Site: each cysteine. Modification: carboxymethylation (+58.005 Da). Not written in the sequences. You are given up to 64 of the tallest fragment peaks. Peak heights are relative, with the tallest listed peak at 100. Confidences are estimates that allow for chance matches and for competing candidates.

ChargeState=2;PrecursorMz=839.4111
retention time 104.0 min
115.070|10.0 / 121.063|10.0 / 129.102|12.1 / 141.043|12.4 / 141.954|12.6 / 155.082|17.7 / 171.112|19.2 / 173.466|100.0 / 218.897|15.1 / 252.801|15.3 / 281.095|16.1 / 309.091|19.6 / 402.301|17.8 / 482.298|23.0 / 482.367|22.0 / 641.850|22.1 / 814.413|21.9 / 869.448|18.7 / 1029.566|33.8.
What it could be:
1) CFSPGVIEVQEVQGK 60%
Precursor neutral mass: 1676.808 Da
Fragment assignments: 129.102: y1-18, 281.095: a2, 309.091: b2, 641.850: y12^2, 1029.566: y9

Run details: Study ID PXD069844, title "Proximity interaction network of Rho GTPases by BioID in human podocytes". Species sampled: Homo sapiens. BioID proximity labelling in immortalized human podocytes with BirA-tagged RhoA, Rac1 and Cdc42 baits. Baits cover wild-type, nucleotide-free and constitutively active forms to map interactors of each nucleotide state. Sample conditions: material: immortalized podocytes, streptavidin pulldown. Proteolytic enzyme: trypsin. Acquired on Orbitrap Fusion.